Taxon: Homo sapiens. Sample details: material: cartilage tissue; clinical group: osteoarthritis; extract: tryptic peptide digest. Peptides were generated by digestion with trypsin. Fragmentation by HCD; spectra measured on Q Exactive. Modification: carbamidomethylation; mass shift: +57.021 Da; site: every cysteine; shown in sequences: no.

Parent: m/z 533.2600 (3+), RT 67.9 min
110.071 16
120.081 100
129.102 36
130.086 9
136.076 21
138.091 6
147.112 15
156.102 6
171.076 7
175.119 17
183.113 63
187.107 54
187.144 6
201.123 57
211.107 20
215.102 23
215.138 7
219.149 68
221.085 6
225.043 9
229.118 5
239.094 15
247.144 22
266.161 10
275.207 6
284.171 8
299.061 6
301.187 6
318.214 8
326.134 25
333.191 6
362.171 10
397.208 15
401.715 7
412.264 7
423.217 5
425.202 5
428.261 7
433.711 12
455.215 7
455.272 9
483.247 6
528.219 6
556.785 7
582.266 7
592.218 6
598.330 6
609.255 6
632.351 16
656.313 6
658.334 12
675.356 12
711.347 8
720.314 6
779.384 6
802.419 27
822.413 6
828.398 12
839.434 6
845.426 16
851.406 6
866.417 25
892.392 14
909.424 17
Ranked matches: not identified